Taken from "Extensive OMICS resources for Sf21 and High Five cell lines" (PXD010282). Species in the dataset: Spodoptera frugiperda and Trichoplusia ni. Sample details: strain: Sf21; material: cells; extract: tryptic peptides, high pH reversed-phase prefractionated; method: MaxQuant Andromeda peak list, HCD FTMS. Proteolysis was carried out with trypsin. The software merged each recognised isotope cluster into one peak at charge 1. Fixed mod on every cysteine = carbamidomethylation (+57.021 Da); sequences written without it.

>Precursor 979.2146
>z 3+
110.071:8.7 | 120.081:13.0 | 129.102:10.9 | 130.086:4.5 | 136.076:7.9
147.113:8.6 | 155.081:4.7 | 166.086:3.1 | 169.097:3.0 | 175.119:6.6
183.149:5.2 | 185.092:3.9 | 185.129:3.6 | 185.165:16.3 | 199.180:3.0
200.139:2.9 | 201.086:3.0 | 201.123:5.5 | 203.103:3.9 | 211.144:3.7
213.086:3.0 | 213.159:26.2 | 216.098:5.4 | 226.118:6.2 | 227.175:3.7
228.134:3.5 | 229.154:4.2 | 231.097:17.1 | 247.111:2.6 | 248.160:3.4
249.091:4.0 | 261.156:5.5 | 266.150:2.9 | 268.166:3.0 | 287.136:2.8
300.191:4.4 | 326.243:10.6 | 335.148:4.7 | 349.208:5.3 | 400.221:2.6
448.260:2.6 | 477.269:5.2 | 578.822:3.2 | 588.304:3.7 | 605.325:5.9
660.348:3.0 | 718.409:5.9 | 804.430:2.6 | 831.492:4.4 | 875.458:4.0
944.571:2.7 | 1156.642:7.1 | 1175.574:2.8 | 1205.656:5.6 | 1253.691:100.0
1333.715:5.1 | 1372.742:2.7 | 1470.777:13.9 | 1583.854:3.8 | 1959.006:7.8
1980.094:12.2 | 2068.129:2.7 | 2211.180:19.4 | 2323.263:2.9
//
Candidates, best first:
1. VLLATNIGSSPVSLLHQCTLLLQQTTK, probability 0.99
Elemental formula: C129H223N35O40S | Monoisotopic mass: 2934.6212 Da | Error: +0.3 ppm | Intensity explained: 41% | Cleavages seen: 16 of 26 | Order not shown by the fragments: V1-L2, A4-I7, G8-S10, P11-L14, C18-T19
Explained peaks:
ion	m/z
b2	213.16
y20	2211.18
a2	185.17
y12	1470.78
y17	1980.09
y1-H2O	129.10
b3	326.24
imm H	110.07
y1	147.11
y5	605.33
y6	718.41
y10	1205.66
y3	349.21
y4	477.27
y11	1333.72
y1-NH3	130.09
y7	831.49
VSL internal	300.19
y13	1583.85
y5-NH3	588.30
y2	248.16
ATN internal	287.14
y8	944.57
LATN internal	400.22